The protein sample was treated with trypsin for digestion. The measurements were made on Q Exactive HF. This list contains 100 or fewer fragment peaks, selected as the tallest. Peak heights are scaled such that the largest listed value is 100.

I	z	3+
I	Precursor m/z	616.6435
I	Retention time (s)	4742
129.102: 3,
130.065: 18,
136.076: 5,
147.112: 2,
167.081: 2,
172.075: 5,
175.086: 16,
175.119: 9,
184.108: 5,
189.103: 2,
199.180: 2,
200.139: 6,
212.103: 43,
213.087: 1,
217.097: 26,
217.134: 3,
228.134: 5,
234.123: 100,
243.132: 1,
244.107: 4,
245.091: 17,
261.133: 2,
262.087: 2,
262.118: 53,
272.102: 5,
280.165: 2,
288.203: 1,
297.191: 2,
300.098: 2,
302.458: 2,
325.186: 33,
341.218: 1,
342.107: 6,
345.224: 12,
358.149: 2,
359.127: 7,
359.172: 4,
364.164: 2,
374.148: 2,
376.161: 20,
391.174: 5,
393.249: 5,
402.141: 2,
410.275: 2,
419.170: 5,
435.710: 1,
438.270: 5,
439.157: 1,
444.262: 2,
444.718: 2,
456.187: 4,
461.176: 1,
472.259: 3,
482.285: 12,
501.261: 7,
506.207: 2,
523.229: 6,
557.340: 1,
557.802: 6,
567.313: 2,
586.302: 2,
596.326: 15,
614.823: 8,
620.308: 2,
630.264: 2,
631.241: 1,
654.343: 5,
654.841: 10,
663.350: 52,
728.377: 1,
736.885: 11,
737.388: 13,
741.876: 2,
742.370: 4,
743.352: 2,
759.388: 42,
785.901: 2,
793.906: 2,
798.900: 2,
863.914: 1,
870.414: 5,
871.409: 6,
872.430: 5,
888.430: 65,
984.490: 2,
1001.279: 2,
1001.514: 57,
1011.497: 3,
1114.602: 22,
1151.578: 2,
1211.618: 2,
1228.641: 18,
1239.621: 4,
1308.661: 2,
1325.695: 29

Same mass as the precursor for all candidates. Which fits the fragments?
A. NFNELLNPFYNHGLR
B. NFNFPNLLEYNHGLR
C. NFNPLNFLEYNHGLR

Candidate B, NFNFPNLLEYNHGLR. Ion matches (b and y): 10 for A, 21 for B and 15 for C.

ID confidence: high
Peak assignments: Y immonium = 136.08; y1 = 175.12; internal PN-CO = 184.11; internal NL-CO = 200.14; internal PN = 212.10; internal NL = 228.13; a2 = 234.12; internal LE = 243.13; b2-H2O = 244.11; b2-NH3 = 245.09; b2 = 262.12; y2 = 288.20; internal PNL = 325.19; internal NLL = 341.22; y3 = 345.22; b3-H2O = 358.15; internal NFP = 359.17; b3 = 376.16; y7-H2O^2+ = 435.71; internal PNLL = 438.27; y7^2+ = 444.72; y4 = 482.29; y8^2+ = 501.26; b4-NH3 = 506.21; b4 = 523.23; y9^2+ = 557.80; internal PNLLE = 567.31; y5 = 596.33; y10^2+ = 614.82; y11-H2O^2+ = 654.34; y11-NH3^2+ = 654.84; y11^2+ = 663.35; y12-NH3^2+ = 728.38; y12^2+ = 736.89; y12^2+ iso1 = 737.39; b12-H2O^2+ = 743.35; y6 = 759.39; y13^2+ = 793.91; y7-H2O = 870.41; y7-NH3 = 871.41; y7 = 888.43; y8-NH3 = 984.49; y8 = 1001.51; y9 = 1114.60; y10-NH3 = 1211.62; y10 = 1228.64; y11-NH3 = 1308.66; y11 = 1325.70